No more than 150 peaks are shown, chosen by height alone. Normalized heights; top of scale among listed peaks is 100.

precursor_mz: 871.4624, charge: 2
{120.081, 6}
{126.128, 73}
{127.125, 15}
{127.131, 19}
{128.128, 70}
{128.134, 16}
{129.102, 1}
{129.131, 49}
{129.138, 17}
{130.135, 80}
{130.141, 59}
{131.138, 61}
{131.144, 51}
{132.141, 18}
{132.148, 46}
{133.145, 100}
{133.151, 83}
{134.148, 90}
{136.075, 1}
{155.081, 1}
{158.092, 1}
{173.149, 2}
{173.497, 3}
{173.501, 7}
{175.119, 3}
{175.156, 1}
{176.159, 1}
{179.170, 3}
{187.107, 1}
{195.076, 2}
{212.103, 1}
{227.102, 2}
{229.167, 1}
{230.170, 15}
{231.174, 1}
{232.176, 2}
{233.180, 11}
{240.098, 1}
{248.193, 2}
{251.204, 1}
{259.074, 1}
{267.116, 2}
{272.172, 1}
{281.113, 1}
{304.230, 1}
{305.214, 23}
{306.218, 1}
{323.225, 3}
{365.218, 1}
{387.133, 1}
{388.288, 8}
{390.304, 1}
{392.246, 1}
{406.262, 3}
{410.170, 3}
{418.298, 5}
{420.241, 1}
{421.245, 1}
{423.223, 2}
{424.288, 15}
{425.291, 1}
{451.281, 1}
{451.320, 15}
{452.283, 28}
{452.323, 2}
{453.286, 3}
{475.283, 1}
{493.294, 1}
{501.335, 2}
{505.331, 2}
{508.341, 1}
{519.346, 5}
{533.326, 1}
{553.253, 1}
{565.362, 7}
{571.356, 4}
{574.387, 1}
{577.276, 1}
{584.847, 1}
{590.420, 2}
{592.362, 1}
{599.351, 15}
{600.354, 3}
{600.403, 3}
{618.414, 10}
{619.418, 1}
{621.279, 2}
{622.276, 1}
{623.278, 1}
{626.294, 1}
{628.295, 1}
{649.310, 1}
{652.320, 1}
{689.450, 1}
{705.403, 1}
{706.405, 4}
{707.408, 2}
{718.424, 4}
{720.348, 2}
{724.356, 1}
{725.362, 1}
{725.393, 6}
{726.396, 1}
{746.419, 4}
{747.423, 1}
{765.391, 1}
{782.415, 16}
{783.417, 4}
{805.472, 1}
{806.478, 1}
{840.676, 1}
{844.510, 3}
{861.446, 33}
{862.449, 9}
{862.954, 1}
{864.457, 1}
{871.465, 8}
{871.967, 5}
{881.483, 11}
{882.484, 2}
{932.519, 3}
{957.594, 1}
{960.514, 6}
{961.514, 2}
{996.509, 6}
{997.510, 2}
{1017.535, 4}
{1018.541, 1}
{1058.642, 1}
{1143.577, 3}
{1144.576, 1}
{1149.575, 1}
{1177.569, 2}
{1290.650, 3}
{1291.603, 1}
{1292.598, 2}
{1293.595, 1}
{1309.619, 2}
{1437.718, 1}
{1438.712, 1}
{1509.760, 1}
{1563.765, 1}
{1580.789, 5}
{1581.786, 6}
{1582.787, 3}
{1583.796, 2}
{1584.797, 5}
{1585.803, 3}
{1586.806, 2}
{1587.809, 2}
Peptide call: [TMTpro]-FFFDVGC[Carbamidomethyl]NK[TMTpro] - 0.99
Elemental formula: C69[13C]14H122N14[15N]4O20S; Precursor error: -3.0 ppm; Intensity explained: 85%; Cleavages seen: 8 of 8; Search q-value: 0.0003; Order not fixed by the main ion series: none
Peak identities:
- 133.145: reporter ion
- 134.148: reporter ion
- 133.151: reporter ion
- 130.135: reporter ion
- 126.128: reporter ion
- 128.128: reporter ion
- 131.138: reporter ion
- 130.141: reporter ion
- 131.144: reporter ion
- 129.131: reporter ion
- 132.148: reporter ion
- 861.446: b4
- 452.283: b1
- 305.214: cleaved tag
- 127.131: reporter ion
- 132.141: reporter ion
- 129.138: reporter ion
- 128.134: reporter ion
- 782.415: y4
- 599.351: b2
- 451.320: y1
- 127.125: reporter ion
- 424.288: a1
- 881.483: y5
- 862.449: b4 iso1
- 871.465: precursor 2+
- 565.362: y2
- 960.514: b5
- 725.393: y3
- 120.081: immonium F
- 996.509: y6
- 871.967: precursor 2+ iso1
- 718.424: a3
- 746.419: b3
- 571.356: a2
- 1017.535: b6
- 783.417: y4 iso1
- 410.170: int. FFD
- 453.286: b1 iso1
- 600.354: b2 iso1
- 1143.577: y7
- 1290.650: y8
- 932.519: a5
- 452.323: y1 iso1
- 882.484: y5 iso1
- 1177.569: b7
- 1292.598: b8 iso1
- 961.514: b5 iso1
- 997.510: y6 iso1
- 864.457: y5-NH3
- 1149.575: a7
- 1018.541: b6 iso1
- 1291.603: b8
- 747.423: b3 iso1
- 1144.576: y7 iso1
- 306.218: cleaved tag iso1
- 425.291: a1 iso1
- 765.391: y4-NH3
- 726.396: y3 iso1
- 1293.595: b8 iso2

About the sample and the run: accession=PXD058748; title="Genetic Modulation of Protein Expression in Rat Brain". organism=Rattus norvegicus. Sample details: material: whole brain. Digestion of the proteins employed trypsin. Mass spectrometer: Orbitrap Fusion. Fragmentation method: HCD.